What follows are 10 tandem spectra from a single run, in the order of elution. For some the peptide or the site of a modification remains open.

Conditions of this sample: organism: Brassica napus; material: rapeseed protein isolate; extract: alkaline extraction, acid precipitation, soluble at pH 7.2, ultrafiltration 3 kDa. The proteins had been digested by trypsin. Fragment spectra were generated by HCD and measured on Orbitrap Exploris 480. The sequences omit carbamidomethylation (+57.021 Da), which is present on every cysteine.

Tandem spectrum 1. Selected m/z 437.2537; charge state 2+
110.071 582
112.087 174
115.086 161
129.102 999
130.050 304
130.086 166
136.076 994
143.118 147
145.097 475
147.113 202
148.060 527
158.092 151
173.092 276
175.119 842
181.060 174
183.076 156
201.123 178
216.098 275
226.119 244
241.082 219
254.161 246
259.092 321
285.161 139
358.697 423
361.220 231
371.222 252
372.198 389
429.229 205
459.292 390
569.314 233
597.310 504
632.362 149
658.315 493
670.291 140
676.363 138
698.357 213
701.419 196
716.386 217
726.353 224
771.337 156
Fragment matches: 147.11 is y1+ +K | 459.29 is y4+ +PSK | 701.42 is y6+ +EL | 173.09 is b2+ +TA | 129.10 is y1-H2O+ | 130.09 is y1-NH3+ | 145.10 is a2+
Top hit: TAELPSKK
How sure: toss-up

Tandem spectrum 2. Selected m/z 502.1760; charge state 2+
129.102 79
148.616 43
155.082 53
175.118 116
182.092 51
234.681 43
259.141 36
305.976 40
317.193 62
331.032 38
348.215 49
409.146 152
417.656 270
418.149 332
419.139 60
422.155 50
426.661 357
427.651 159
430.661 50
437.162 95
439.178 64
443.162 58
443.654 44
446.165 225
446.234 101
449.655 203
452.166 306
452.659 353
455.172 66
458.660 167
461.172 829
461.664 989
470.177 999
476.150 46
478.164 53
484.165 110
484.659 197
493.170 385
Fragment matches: no ion series assigned
Top hit: no confident match

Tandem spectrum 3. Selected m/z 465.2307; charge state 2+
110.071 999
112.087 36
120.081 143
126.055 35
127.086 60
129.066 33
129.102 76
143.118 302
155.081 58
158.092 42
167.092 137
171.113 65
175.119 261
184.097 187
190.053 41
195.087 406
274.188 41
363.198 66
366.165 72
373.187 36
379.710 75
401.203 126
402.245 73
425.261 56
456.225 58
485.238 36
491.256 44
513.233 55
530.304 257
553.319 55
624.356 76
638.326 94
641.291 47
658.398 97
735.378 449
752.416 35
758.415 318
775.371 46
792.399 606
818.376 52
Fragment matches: no ion series assigned
Top hit: no confident match

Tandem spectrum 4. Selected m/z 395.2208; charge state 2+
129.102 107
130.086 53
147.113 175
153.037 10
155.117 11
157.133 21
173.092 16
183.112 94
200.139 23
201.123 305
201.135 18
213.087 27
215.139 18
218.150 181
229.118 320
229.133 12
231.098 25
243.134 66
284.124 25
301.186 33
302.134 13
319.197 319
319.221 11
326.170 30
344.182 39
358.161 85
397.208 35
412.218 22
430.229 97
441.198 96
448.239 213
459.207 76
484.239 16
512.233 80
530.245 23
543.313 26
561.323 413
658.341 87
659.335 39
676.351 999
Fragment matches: 147.11 is y1+ +K | 218.15 is y2+ +A | 319.20 is y3+ +T | 448.24 is y4+ +E | 561.32 is y5+ +I | 676.35 is y6+ +D | 229.12 is b2+ +ID | 129.10 is y1-H2O+ | 130.09 is y1-NH3+ | 200.14 is y2-H2O+ | 301.19 is y3-H2O+ | 430.23 is y4-H2O+ | 543.31 is y5-H2O+ | 658.34 is y6-H2O+ | 201.12 is a2+ | 173.09 is internal TA | 213.09 is internal ET-H2O | 215.14 is internal IE-CO | 231.10 is internal ET | 243.13 is internal IE | 284.12 is internal ETA-H2O | 302.13 is internal ETA | 326.17 is internal IET-H2O | 344.18 is internal IET | 358.16 is internal DIE | 459.21 is internal DIET
Top hit: IDIETAK
How sure: near certain

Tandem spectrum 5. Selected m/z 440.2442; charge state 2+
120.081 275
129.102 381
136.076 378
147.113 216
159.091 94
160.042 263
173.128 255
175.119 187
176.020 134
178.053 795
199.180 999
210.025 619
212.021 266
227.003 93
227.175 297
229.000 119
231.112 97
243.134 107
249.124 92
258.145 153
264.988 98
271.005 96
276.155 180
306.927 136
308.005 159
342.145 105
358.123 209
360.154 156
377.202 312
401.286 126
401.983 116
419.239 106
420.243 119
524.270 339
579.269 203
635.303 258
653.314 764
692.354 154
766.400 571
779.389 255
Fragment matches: 147.11 is y1+ +K | 276.16 is y2+ +E | 377.20 is y3+ +T | 524.27 is y4+ +F | 653.31 is y5+ +E | 766.40 is y6+ +L | 227.18 is b2+ +LL | 129.10 is y1-H2O+ | 258.15 is y2-H2O+ | 635.30 is y5-H2O+ | 199.18 is a2+ | 231.11 is internal FT-H2O | 243.13 is internal LE | 249.12 is internal FT | 120.08 is imm(F)
Top hit: LLEFTEK
How sure: very likely

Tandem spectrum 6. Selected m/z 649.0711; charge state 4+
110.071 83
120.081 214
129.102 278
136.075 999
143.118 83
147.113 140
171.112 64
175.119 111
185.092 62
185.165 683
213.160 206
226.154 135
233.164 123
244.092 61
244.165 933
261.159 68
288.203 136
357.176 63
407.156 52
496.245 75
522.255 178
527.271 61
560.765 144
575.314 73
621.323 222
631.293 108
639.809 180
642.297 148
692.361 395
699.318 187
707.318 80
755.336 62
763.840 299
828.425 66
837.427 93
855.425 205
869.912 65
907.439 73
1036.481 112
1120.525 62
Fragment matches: 147.11 is y1+ +K | 244.17 is y2+ +P | 522.26 is y4+ +YD | 621.32 is y5+ +V | 692.36 is y6+ +A | 855.43 is y7+ +Y | 631.29 is y10++ +YNE | 213.16 is b2+ +LV | 869.91 is b15++ | 129.10 is y1-H2O+ | 226.15 is y2-H2O+ | 185.17 is a2+ | 143.12 is internal AV-CO | 171.11 is internal AV | 185.09 is internal PS | 244.09 is internal NE | 407.16 is internal EYN | 110.07 is imm(H) | 136.08 is imm(Y)
Top hit: LVPSEHKDSPLEYNEYAVYDPK
How sure: very likely

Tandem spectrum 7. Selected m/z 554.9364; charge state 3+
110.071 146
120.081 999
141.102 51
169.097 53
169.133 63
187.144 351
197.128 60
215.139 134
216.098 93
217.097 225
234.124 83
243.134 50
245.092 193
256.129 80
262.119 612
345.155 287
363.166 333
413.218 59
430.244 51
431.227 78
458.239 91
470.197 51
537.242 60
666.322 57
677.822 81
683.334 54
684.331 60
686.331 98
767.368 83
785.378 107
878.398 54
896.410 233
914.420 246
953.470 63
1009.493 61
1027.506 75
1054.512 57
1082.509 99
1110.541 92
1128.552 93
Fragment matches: no ion series assigned
Top hit: unassigned

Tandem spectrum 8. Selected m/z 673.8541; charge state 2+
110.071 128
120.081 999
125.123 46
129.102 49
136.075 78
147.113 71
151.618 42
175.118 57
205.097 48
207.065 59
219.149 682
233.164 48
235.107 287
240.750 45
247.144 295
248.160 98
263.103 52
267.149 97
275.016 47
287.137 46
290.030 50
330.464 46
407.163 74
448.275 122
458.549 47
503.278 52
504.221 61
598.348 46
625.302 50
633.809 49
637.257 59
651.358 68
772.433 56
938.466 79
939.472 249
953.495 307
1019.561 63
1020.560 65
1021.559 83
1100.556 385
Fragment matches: 147.11 is y1+ +K | 248.16 is y2+ +T | 448.28 is y4+ +TV | 953.50 is y9+ | 1100.56 is y10+ +F | 247.14 is b2+ +VF | 129.10 is y1-H2O+ | 219.15 is a2+ | 205.10 is internal FG | 235.11 is internal DF-CO | 263.10 is internal DF | 120.08 is imm(F)
Top hit: VFFGSDFVTVTK
How sure: likely

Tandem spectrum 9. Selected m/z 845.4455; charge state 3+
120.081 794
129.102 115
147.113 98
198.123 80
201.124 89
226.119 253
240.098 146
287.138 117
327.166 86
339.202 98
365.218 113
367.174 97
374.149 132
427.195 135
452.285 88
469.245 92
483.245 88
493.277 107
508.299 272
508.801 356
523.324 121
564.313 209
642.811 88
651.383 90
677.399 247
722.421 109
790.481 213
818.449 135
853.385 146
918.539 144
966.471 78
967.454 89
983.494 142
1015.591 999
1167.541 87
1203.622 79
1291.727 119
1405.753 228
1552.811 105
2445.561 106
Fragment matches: no ion series assigned
Top hit: unknown

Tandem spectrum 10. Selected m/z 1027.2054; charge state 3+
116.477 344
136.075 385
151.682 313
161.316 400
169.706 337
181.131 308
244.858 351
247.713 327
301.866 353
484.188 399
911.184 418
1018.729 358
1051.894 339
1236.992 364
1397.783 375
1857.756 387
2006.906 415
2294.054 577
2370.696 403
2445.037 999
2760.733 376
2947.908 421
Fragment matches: no ion series assigned
Top hit: no peptide assigned